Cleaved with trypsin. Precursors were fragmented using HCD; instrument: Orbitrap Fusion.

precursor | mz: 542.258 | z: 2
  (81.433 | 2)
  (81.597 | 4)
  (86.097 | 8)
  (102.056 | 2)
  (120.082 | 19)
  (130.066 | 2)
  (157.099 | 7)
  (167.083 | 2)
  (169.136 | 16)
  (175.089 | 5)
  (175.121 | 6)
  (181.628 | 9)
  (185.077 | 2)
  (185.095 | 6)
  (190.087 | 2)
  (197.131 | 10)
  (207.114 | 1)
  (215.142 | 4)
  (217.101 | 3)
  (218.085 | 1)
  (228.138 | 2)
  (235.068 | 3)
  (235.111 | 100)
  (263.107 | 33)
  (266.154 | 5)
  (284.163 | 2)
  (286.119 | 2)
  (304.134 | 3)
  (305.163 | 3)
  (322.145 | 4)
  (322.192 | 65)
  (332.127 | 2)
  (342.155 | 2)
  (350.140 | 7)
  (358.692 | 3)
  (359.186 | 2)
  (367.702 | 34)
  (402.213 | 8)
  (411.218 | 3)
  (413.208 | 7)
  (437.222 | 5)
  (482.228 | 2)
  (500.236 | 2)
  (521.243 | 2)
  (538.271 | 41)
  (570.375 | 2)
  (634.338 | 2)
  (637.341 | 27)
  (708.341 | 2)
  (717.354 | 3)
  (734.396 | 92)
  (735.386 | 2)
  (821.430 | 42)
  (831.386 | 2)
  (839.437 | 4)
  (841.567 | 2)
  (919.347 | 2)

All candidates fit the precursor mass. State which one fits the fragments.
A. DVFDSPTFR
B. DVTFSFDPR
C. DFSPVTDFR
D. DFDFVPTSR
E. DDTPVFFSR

C fits best. For the b and y ions, the match counts are 2 for A, 1 for B, 11 for C, 4 for D and 1 for E.

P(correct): 0.99
Peaks accounted for: [(120.08, "Imm-F"), (157.10, "int SP-CO"), (167.08, "int SP-H2O"), (169.14, "int PV-CO"), (175.12, "y1"), (185.10, "int SP"), (197.13, "int PV"), (235.11, "a2"), (263.11, "b2"), (266.15, "int SPV-H2O"), (284.16, "int SPV"), (305.16, "y2-NH3"), (322.15, "a3"), (322.19, "y2"), (332.13, "b3-H2O"), (350.14, "b3"), (358.69, "y6-H2O^2+"), (359.19, "y6-NH3^2+"), (367.70, "y6^2+"), (402.21, "y7-H2O^2+"), (411.22, "y7^2+"), (413.21, "int PVTD"), (437.22, "y3"), (521.24, "y4-NH3"), (538.27, "y4"), (637.34, "y5"), (734.40, "y6"), (821.43, "y7")]